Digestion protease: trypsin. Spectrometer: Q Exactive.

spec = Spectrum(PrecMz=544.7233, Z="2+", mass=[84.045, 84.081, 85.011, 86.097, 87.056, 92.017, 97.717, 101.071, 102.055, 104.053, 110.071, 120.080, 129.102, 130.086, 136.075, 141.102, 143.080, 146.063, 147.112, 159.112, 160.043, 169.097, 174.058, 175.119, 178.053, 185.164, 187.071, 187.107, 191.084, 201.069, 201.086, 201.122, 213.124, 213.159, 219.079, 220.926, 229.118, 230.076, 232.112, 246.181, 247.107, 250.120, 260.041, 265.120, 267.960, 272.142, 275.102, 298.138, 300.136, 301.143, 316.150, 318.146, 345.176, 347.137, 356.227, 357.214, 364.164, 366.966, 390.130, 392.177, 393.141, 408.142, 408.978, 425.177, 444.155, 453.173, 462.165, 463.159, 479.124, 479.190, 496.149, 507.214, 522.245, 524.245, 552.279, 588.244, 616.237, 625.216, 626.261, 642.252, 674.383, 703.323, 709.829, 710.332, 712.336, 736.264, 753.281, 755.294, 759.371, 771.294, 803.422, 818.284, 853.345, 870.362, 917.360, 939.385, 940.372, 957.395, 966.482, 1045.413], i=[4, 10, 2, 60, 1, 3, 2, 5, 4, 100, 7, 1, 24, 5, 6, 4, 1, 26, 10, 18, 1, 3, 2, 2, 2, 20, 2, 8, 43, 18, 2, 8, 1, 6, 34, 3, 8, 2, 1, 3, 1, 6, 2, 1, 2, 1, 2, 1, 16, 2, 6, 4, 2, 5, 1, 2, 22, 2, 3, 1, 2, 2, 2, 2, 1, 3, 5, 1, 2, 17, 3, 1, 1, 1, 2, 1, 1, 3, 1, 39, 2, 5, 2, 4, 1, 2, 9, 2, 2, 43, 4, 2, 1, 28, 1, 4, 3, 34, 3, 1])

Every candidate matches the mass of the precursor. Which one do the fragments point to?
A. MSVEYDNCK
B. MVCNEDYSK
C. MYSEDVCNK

A, i.e. MSVEYDNCK.

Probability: 99%
Fragment annotation: y(1) (147.112), y(2) (250.120), y(3) (364.164), y(4) (479.190), y(5) (642.252), y(6) (771.294), y(7) (870.362), y(8) (957.395), b(2) (219.079), b(3) (318.146), y(1)-H2O (129.102), y(1)-NH3 (130.086), y(2)-H2O (232.112), y(3)-NH3 (347.137), y(4)-NH3 (462.165), y(6)-H2O (753.281), y(8)-H2O (939.385), y(8)-NH3 (940.372), b(2)-H2O (201.069), b(3)-H2O (300.136), a(2) (191.084), int(SV-CO) (159.112), int(SV-H2O) (169.097), int(SV) (187.107), int(VE-CO) (201.122), int(VE) (229.118), int(DN) (230.076), int(SVE-H2O) (298.138), int(SVE) (316.150), int(VEY) (392.177), int(YDN) (393.141), int(YDNC) (496.149), immonium E-H2O (84.045), immonium K-NH3 (84.081), immonium N (87.056), immonium E (102.055), immonium M (104.053), immonium Y (136.075)